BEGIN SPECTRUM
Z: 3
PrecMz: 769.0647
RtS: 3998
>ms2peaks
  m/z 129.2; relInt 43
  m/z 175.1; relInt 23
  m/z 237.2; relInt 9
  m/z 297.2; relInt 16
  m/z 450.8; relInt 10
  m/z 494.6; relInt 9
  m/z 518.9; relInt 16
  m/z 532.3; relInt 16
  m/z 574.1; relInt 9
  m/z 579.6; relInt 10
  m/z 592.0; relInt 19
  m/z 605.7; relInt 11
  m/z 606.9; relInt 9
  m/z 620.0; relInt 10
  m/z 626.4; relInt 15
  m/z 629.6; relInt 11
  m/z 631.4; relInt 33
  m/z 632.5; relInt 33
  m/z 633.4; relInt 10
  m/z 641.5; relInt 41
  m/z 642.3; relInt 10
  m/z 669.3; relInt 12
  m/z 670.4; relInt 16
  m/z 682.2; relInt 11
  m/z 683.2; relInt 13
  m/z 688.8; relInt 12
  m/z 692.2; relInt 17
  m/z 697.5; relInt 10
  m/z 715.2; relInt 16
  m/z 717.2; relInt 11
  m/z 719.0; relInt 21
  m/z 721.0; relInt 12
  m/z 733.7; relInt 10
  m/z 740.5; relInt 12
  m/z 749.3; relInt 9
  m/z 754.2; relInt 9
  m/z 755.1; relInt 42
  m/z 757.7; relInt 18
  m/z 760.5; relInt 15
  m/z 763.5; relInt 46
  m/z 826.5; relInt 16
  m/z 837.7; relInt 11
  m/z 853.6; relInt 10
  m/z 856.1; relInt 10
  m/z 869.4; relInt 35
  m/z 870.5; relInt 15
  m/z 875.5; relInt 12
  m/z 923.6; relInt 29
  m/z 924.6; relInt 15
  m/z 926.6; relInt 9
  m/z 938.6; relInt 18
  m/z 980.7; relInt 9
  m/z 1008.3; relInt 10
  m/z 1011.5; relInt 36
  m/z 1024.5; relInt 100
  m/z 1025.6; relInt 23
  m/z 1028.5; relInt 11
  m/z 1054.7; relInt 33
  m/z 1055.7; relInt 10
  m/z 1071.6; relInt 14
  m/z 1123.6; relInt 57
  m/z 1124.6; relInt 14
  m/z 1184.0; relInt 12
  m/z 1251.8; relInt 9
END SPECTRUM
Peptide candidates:
1) [Carbamyl]-AGLRDLAEGQKVTYEVEIDR (35%)
Precursor neutral mass: 2304.172 Da
Peak identities:
1024.5 y8+
1123.6 y9+
763.5 precursor-H2O+++
641.5 b12++
869.4 b8+
1054.7 b10+
631.4 y5+
923.6 y7+
175.1 y1+
1025.6 y8+ iso1
719.0 y12++
592.0 b11++
692.2 b13++
518.9 b10-H2O++
532.3 y4+
870.5 b8+ iso1
626.4 y10++
924.6 y7+ iso1
760.5 y6+
1124.6 y9+ iso1
875.5 y15++
740.5 b7+
1055.7 b10+ iso1
1251.8 y10+
926.6 b9+

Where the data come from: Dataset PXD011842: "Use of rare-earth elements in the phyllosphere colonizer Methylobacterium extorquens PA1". The sample is from Methylorubrum extorquens PA1. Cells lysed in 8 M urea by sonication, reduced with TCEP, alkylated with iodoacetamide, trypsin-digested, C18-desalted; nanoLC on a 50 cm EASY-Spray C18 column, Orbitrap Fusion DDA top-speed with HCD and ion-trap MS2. Protein cleavage by trypsin. Spectra from Orbitrap Fusion, fragmentation method HCD. Fragment m/z values are accurate only to about 0.5.